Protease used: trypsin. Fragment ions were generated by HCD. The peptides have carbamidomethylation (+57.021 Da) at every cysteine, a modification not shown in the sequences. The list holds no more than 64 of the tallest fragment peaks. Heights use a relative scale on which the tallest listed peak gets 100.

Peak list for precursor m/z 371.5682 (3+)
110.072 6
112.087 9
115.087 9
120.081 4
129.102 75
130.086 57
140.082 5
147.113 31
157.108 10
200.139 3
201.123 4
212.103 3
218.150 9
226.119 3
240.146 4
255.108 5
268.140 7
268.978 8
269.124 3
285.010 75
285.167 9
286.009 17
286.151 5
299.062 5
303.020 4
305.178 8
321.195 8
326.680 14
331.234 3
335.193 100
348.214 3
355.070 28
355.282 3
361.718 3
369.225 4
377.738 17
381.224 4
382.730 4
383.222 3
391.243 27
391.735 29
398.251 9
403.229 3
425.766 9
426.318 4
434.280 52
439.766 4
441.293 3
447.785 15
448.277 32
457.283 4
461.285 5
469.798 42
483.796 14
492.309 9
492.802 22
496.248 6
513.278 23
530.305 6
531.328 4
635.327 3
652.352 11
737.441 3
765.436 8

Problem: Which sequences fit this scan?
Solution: RQLDRIIAK 99%

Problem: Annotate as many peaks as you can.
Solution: {"112.087": "imm. R-NH3", "129.102": "y_1-H2O", "130.086": "y_1-NH3", "147.113": "y_1", "200.139": "y_2-H2O", "201.123": "y_2-NH3", "218.150": "y_2", "268.140": "b_2-NH3", "285.167": "b_2", "326.680": "b_5-NH3^2", "331.234": "y_3", "335.193": "b_5^2", "381.224": "b_3-NH3", "382.730": "b_6-H2O^2", "383.222": "b_6-NH3^2", "391.735": "b_6^2", "398.251": "b_3", "439.766": "b_7-NH3^2", "448.277": "b_7^2", "483.796": "b_8^2", "496.248": "b_4-NH3", "513.278": "b_4", "652.352": "b_5-NH3", "765.436": "b_6-NH3"}